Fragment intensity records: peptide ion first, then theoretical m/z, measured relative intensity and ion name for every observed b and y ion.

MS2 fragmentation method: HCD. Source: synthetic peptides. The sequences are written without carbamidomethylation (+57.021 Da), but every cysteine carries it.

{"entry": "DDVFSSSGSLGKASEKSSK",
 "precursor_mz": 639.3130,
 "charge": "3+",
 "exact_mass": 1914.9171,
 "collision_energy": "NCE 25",
 "msms": {"921.500": [200, "y9"], "843.439": [1100, "y17++"], "793.905": [10000, "y16++"], "736.384": [200, "y7"], "720.370": [6802, "y15++"], "676.854": [1600, "y14++"], "633.338": [1000, "y13++"], "589.822": [400, "y12++"], "564.230": [100, "b5"], "477.198": [400, "b4"], "449.272": [100, "y4"], "330.130": [2600, "b3"], "231.061": [1700, "b2"]}}

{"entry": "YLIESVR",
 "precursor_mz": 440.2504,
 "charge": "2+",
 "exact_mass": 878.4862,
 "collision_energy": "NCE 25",
 "msms": {"716.430": [1400, "y6"], "603.346": [10000, "y5"], "490.262": [3101, "y4"], "390.239": [100, "b3"], "361.219": [900, "y3"], "358.719": [100, "y6++"], "302.177": [500, "y5++"], "277.155": [2900, "b2"], "175.119": [200, "y1"]}}

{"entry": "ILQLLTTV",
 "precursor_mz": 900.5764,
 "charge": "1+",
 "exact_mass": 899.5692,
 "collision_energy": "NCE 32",
 "msms": {"682.450": [200, "b6"], "581.402": [800, "b5"], "468.318": [4299, "b4"], "355.234": [10000, "b3"], "320.182": [300, "y3"], "227.175": [2000, "b2"], "219.134": [300, "y2"]}}

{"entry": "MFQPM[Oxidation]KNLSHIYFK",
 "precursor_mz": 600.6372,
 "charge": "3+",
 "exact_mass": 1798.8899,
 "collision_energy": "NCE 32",
 "msms": {"1393.730": [444, "y11"], "1296.677": [333, "y10"], "1149.641": [1666, "y9"], "1021.547": [1888, "y8"], "907.504": [889, "y7"], "834.932": [1000, "y13++"], "794.420": [2556, "y6"], "761.398": [444, "y12++"], "707.388": [1888, "y5"], "697.368": [10000, "y11++"], "672.334": [444, "b11++"], "648.842": [1111, "y10++"], "615.792": [555, "b10++"], "575.324": [1000, "y9++"], "570.329": [2000, "y4"], "511.277": [222, "y8++"], "457.245": [3889, "y3"], "407.175": [1666, "b3"], "397.713": [333, "y6++"], "354.197": [555, "y5++"], "294.181": [3333, "y2"], "279.116": [3110, "b2"], "147.113": [3445, "y1"]}}

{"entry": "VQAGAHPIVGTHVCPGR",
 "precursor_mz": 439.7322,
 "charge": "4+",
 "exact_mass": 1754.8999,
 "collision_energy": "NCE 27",
 "msms": {"1192.625": [100, "y11"], "982.489": [900, "y9"], "883.420": [600, "y8"], "826.399": [300, "y7"], "729.375": [200, "y14++"], "725.351": [700, "y6"], "665.346": [400, "y12++"], "596.816": [7100, "y11++"], "588.292": [2700, "y5"], "564.289": [300, "b6"], "552.951": [800, "y16+++"], "548.290": [1000, "y10++"], "510.265": [10000, "y15+++"], "491.748": [2200, "y9++"], "489.224": [2800, "y4"], "486.586": [1700, "y14+++"], "467.579": [100, "y13+++"], "443.900": [1400, "y12+++"], "442.214": [800, "y8++"], "413.703": [300, "y7++"], "398.213": [1200, "y11+++"], "363.179": [1100, "y6++"], "329.193": [1100, "y3"], "299.171": [100, "b3"], "282.648": [100, "b6++"], "228.134": [1899, "b2"], "175.119": [300, "y1"]}}

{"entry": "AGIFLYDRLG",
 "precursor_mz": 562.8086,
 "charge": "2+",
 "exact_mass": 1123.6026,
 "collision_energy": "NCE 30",
 "msms": {"1053.573": [300, "y9"], "996.551": [200, "y8"], "936.494": [300, "b8"], "883.467": [8799, "y7"], "736.399": [7402, "y6"], "623.315": [10000, "y5"], "502.302": [300, "b5"], "460.251": [1801, "y4"], "442.237": [500, "y7++"], "389.218": [1600, "b4"], "345.224": [1200, "y3"], "242.150": [3899, "b3"], "189.123": [200, "y2"], "129.066": [200, "b2"]}}

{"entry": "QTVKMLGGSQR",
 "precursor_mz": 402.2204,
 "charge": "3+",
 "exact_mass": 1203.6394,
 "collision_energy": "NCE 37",
 "msms": {"876.472": [300, "y8"], "748.377": [1500, "y7"], "617.337": [3000, "y6"], "504.252": [10000, "y5"], "447.231": [2100, "y4"], "438.740": [200, "y8++"], "390.210": [1100, "y3"], "303.178": [1000, "y2"], "230.114": [100, "b2"], "195.608": [200, "y3++"], "175.119": [3101, "y1"]}}

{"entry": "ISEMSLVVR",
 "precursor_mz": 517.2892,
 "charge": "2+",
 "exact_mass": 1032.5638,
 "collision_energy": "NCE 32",
 "msms": {"920.487": [10000, "y8"], "833.455": [6401, "y7"], "704.412": [4800, "y6"], "573.372": [5000, "y5"], "486.340": [1300, "y4"], "461.206": [200, "b4"], "373.256": [1500, "y3"], "352.710": [200, "y6++"], "330.166": [800, "b3"], "274.187": [1000, "y2"], "201.123": [2500, "b2"], "175.119": [1300, "y1"]}}

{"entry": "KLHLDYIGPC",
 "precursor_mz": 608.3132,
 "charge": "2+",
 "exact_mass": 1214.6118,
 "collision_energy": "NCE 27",
 "msms": {"974.440": [600, "y8"], "940.525": [5498, "b8"], "883.504": [5498, "b7"], "837.381": [300, "y7"], "770.420": [1400, "b6"], "724.297": [200, "y6"], "609.270": [400, "y5"], "607.356": [900, "b5"], "519.293": [1200, "b9++"], "492.329": [1000, "b4"], "470.766": [500, "b8++"], "446.207": [900, "y4"], "379.245": [900, "b3"], "333.123": [10000, "y3"], "276.101": [9702, "y2"], "242.186": [400, "b2"], "179.048": [1100, "y1"]}}